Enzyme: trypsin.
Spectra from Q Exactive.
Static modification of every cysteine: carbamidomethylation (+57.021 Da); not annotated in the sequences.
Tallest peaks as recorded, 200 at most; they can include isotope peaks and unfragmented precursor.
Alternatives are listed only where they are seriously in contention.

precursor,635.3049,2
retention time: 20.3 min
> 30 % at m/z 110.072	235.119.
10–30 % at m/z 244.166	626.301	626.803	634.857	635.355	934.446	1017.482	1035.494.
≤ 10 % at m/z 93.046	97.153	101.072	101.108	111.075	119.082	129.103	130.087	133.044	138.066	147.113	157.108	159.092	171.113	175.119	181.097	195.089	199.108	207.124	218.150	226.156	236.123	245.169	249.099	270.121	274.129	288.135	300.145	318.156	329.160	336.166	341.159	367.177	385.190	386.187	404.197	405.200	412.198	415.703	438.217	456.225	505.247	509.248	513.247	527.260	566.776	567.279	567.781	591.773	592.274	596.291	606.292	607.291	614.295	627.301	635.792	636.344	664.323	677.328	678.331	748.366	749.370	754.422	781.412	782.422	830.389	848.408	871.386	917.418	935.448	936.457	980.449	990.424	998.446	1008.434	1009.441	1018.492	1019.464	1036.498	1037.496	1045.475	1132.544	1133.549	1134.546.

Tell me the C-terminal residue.
Lysine, symbol K.

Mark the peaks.
- 101.108: immonium K
- 110.072: immonium H
- 111.075: immonium H isotope
- 129.103: y1-H2O
- 130.087: y1-NH3
- 133.044: immonium C(cam)
- 147.113: y1
- 159.092: immonium W
- 171.113: PT-CO internal
- 181.097: PT-H2O internal
- 199.108: PT internal
- 207.124: a2
- 226.156: y2-H2O
- 235.119: b2
- 236.123: b2 isotope
- 244.166: y2
- 245.169: y2 isotope
- 288.135: TW internal
- 318.156: b3-H2O
- 329.160: WAA internal
- 336.166: b3
- 367.177: PTW-H2O internal
- 385.190: PTW internal
- 386.187: y3-H2O
- 404.197: y3
- 405.200: y3 isotope
- 456.225: PTWA internal
- 505.247: y4
- 509.248: y9-H2O^2+
- 527.260: PTWAA internal
- 566.776: y10^2+
- 567.279: y10^2+ isotope
- 567.781: y10^2+ 2nd isotope
- 606.292: y5
- 607.291: y5 isotope
- 626.301: p-H2O^2+
- 626.803: p-H2O^2+ isotope
- 627.301: p-H2O^2+ 2nd isotope
- 664.323: b6
- 677.328: y6
- 678.331: y6 isotope
- 748.366: y7
- 749.370: y7 isotope
- 848.408: b8-H2O
- 917.418: y8-NH3
- 934.446: y8
- 935.448: y8 isotope
- 936.457: y8 2nd isotope
- 1008.434: b9-H2O
- 1009.441: b9-H2O isotope
- 1017.482: y9-H2O
- 1018.492: y9-H2O isotope
- 1035.494: y9
- 1036.498: y9 isotope
- 1037.496: y9 2nd isotope
- 1132.544: y10
- 1133.549: y10 isotope
- 1134.546: y10 2nd isotope

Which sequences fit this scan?
HPTWAATTCPK - firm, 99%